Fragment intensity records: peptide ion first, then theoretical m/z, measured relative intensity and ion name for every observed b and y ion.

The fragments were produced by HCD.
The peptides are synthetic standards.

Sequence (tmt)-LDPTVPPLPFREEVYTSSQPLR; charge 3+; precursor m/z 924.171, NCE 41
<peaks>
175.119/410 <y1>
343.254/320 <b1>
385.256/100 <y3>
458.281/999 <b2>
513.314/30 <y4>
555.334/40 <b3>
600.346/30 <y5>
656.382/250 <b4>
687.378/60 <y6>
755.450/270 <b5>
788.426/70 <y7>
854.936/40 <y14^2+>
860.977/20 <b13^2+>
910.511/20 <b14^2+>
951.489/100 <y8>
1008.531/110 <y17^2+>
1050.558/70 <y9>
1058.065/20 <y18^2+>
1157.115/230 <y20^2+>
1179.600/70 <y10>
1308.643/80 <y11>
</peaks>

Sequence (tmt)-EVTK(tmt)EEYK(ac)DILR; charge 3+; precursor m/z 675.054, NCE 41
<peaks>
175.119/999 <y1>
288.203/130 <y2>
359.213/579 <b1>
401.287/889 <y3>
458.281/200 <b2>
458.797/70 <b4^2+>
516.314/80 <y4>
523.318/120 <b5^2+>
559.329/80 <b3>
587.840/230 <b6^2+>
669.371/100 <b7^2+>
686.420/40 <y5>
732.917/20 <y9^2+>
754.424/40 <b8^2+>
783.440/20 <y10^2+>
811.938/280 <b9^2+>
832.975/30 <y11^2+>
849.483/90 <y6>
925.022/30 <b11^2+>
978.525/60 <y7>
1107.568/50 <y8>
1337.735/10 <b7>
</peaks>

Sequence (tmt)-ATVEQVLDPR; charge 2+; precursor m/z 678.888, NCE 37
<peaks>
175.119/160 <y1>
272.172/999 <y2>
301.207/50 <b1>
402.255/80 <b2>
501.323/60 <b3>
630.366/100 <b4>
758.425/130 <b5>
857.493/70 <b6>
970.577/30 <b7>
1085.604/150 <b8>
</peaks>

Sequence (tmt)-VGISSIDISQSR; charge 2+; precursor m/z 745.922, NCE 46
<peaks>
175.119/869 <y1>
262.151/260 <y2>
329.239/659 <b1>
386.260/989 <b2>
390.210/120 <y3>
477.242/210 <y4>
499.344/410 <b3>
586.376/340 <b4>
590.326/999 <y5>
673.408/390 <b5>
705.353/70 <y6>
786.492/60 <b6>
818.437/30 <y7>
901.519/460 <b7>
905.469/30 <y8>
992.501/60 <y9>
1014.603/10 <b8>
1105.585/10 <y10>
1162.606/60 <y11>
1316.726/30 <b11>
</peaks>